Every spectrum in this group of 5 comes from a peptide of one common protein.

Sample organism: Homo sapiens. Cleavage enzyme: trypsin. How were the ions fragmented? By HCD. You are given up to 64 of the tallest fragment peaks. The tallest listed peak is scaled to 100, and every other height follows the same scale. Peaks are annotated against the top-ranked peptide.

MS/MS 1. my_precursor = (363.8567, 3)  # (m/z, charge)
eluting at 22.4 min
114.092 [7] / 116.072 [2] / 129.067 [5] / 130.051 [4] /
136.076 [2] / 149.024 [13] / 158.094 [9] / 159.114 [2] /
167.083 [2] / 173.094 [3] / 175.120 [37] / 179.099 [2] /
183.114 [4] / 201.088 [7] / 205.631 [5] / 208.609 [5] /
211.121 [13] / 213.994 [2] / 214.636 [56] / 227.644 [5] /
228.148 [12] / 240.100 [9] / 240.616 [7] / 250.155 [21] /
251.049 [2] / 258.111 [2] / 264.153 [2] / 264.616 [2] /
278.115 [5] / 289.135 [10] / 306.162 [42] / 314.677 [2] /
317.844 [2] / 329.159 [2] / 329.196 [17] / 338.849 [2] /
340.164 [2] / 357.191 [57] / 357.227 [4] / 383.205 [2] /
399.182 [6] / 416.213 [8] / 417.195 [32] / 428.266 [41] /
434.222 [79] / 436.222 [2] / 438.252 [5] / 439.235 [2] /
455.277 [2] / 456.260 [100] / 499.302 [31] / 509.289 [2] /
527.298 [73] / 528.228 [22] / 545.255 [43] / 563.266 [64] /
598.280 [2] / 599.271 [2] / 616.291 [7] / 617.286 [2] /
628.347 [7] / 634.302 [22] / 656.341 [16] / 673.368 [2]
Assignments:
175.120 y1
306.162 y2
434.222 y3
563.266 y4
634.302 y5
228.148 b2
357.191 b3
179.099 b3^2
456.260 b4
527.298 b5
264.153 b5^2
656.341 b6
158.094 y1-NH3
289.135 y2-NH3
416.213 y3-H2O
417.195 y3-NH3
545.255 y4-H2O
616.291 y5-H2O
211.121 b2-NH3
340.164 b3-NH3
438.252 b4-H2O
439.235 b4-NH3
509.289 b5-H2O
329.196 a3
428.266 a4
499.302 a5
628.347 a6
173.094 AE-CO internal
201.088 AE internal
240.100 EQ-H2O internal
258.111 EQ internal
Suggested sequence: AREVAEQMR
How sure: secure, 99%
Close rivals: nothing close

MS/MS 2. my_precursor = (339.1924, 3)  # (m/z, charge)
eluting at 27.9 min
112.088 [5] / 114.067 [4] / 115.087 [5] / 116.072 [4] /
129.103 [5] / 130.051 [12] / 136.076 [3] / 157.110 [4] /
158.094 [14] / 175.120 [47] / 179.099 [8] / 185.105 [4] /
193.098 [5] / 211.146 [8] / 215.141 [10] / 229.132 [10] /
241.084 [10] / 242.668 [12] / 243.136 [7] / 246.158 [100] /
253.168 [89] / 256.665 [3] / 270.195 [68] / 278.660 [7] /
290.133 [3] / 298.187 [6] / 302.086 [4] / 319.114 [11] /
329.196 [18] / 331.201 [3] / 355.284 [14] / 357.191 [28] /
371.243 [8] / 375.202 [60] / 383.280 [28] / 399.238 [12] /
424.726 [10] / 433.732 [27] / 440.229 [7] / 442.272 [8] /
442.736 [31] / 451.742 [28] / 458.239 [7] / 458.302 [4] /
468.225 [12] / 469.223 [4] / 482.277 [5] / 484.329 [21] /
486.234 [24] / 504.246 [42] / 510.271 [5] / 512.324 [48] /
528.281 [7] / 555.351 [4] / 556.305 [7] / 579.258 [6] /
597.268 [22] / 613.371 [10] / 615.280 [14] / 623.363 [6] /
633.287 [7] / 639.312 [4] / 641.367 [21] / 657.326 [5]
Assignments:
175.120 y1
246.158 y2
375.202 y3
504.246 y4
633.287 y5
451.742 y7^2
270.195 b2
383.280 b3
512.324 b4
256.665 b4^2
641.367 b5
157.110 y1-H2O
158.094 y1-NH3
229.132 y2-NH3
357.191 y3-H2O
179.099 y3-H2O^2
486.234 y4-H2O
615.280 y5-H2O
442.736 y7-H2O^2
253.168 b2-NH3
623.363 b5-H2O
355.284 a3
484.329 a4
613.371 a5
215.141 LE-CO internal
243.136 LE internal
399.238 RLE internal
528.281 RLEE internal
112.088 immonium R-NH3
Suggested sequence: LRLEEEAR
How sure: secure, 99%
Close rivals: nothing close

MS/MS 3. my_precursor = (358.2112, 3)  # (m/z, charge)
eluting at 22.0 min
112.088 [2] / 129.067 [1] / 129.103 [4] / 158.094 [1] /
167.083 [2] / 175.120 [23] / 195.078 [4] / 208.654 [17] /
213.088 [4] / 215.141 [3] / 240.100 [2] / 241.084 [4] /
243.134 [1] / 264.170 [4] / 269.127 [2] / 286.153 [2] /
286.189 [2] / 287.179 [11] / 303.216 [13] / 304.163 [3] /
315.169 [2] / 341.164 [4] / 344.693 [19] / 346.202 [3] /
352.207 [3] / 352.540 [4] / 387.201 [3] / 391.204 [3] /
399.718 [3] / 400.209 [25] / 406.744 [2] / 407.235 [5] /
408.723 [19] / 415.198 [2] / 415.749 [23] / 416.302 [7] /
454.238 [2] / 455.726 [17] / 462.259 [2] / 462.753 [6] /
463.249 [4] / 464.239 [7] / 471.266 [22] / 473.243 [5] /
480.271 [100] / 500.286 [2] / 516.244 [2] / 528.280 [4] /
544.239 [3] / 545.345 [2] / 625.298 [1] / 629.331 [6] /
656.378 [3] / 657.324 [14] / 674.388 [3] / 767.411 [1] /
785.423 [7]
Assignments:
175.120 y1
303.216 y2
416.302 y3
208.654 y3^2
545.345 y4
674.388 y5
415.749 y6^2
480.271 y7^2
243.134 b2
528.280 b4
657.324 b5
158.094 y1-NH3
286.189 y2-NH3
264.170 y4-H2O^2
656.378 y5-H2O
406.744 y6-H2O^2
407.235 y6-NH3^2
471.266 y7-H2O^2
215.141 a2
500.286 a4
629.331 a5
352.207 prec-H2O^3
286.153 ER internal
415.198 ERE internal
544.239 EREE internal
112.088 immonium R-NH3
Suggested sequence: LEREELKR
How sure: secure, 99%
Close rivals: nothing close

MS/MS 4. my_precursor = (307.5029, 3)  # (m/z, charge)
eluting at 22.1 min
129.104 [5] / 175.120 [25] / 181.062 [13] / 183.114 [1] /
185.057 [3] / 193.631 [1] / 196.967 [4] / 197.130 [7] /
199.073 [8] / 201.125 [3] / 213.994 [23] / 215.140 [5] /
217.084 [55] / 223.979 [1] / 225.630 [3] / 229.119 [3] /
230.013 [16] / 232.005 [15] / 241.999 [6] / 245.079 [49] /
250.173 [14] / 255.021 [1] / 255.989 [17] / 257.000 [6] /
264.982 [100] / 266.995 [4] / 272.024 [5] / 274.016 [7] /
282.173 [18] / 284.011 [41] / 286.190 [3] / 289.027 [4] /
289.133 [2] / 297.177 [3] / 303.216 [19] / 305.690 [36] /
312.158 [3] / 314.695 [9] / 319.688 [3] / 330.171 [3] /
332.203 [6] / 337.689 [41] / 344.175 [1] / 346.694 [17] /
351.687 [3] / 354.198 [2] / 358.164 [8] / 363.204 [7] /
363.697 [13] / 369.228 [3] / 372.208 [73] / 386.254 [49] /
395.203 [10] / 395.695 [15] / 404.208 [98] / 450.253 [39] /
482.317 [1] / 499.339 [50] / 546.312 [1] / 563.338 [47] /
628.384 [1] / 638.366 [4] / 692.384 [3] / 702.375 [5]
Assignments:
175.120 y1
303.216 y2
450.253 y3
225.630 y3^2
563.338 y4
282.173 y4^2
692.384 y5
346.694 y5^2
404.208 y6^2
229.119 b2
358.164 b3
286.190 y2-NH3
386.254 y3-CH4SO
193.631 y3-CH4SO^2
499.339 y4-CH4SO
546.312 y4-NH3
250.173 y4-CH4SO^2
628.384 y5-CH4SO
314.695 y5-CH4SO^2
337.689 y5-H2O^2
372.208 y6-CH4SO^2
395.203 y6-H2O^2
395.695 y6-NH3^2
201.125 a2
330.171 a3
Suggested sequence: IDEIM(ox)KR
How sure: secure, 99%
Close rivals: nothing close

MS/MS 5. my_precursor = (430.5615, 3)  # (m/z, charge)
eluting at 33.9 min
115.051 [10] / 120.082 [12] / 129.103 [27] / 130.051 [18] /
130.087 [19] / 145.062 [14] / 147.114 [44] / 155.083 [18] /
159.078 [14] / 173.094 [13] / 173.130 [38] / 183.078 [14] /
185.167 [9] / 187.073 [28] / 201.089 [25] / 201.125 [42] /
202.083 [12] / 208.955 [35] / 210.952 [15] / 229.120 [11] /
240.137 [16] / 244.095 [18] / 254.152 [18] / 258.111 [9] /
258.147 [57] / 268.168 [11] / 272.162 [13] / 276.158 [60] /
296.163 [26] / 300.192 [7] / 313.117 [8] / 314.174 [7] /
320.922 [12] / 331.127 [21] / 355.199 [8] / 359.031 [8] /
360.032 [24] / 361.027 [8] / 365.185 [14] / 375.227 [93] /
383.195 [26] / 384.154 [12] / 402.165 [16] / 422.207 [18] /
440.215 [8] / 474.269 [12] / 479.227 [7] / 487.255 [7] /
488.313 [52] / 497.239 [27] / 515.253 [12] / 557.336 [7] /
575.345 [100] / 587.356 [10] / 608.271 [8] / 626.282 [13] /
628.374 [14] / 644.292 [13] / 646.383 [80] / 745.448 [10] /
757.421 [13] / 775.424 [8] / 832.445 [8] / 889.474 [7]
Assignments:
147.114 y1
276.158 y2
375.227 y3
488.313 y4
575.345 y5
646.383 y6
775.424 y7
832.445 y8
889.474 y9
201.089 b2
314.174 b3
515.253 b6
644.292 b7
129.103 y1-H2O
130.087 y1-NH3
258.147 y2-H2O
557.336 y5-H2O
628.374 y6-H2O
757.421 y7-H2O
183.078 b2-H2O
296.163 b3-H2O
383.195 b4-H2O
440.215 b5-H2O
497.239 b6-H2O
626.282 b7-H2O
173.094 a2
487.255 a6
115.051 GG internal
145.062 SG internal
159.078 AS internal
173.130 LS-CO internal
187.073 GE internal
201.125 LS internal
202.083 SGG internal
229.120 VE internal
244.095 GGE internal
254.152 ALS-H2O internal
258.111 GEA internal
272.162 ALS internal
300.192 SLV internal
331.127 SGGE internal
Suggested sequence: EALSGGEASLVEK
How sure: secure, 99%
Close rivals: nothing close

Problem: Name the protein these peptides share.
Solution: MAP7 domain-containing protein 2 (MAP7D2, Q96T17).

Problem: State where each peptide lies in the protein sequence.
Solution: EALSGGEASLVEK (243-255), LEREELKR (431-438), LRLEEEAR (445-452), AREVAEQMR (515-523), IDEIMKR (544-550).

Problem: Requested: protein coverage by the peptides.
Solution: 45 of its 732 residues (6%).